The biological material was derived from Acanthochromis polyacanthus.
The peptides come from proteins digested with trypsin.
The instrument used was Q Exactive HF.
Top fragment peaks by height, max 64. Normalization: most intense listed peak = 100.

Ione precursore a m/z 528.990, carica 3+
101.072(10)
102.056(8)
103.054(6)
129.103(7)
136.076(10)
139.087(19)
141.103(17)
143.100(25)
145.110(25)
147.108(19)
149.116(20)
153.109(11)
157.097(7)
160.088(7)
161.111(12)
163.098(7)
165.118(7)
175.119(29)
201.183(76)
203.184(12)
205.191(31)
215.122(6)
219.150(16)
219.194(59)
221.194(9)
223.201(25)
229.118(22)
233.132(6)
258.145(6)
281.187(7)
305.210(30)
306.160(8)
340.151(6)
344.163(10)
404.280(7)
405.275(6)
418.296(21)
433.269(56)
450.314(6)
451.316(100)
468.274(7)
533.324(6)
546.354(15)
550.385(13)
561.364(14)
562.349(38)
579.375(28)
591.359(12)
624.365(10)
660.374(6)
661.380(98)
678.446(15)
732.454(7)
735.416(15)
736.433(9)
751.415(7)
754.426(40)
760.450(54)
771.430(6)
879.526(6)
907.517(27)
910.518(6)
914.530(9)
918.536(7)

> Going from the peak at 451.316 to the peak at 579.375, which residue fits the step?
The gap comes to 128.059. The residue that fits is glutamine (Q), residue mass 128.059.

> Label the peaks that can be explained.
y1 +K(+304.21) 451.316 | y2 +Q 579.375 | y3 +V 678.446 | b1 +(+304.21)-Q 433.269 | b2 +I 546.354 | b3 +D 661.380 | b4 +V 760.450 | b5 +F 907.517 | y2-H2O 561.364 | y2-NH3 562.349 | a1 405.275 | a4 732.454 | a5 879.526 | Imm-Q 101.072 | intact tag 305.210

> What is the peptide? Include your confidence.
(+304.21)-QIDVFVQK(+304.21), probability 99%

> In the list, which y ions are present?
y1, y2 and y3.

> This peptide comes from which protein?
Betaine-homocysteine methyltransferase (A0A3Q1FD74), residues 163 to 170.

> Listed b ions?
b1, b2, b3, b4 and b5.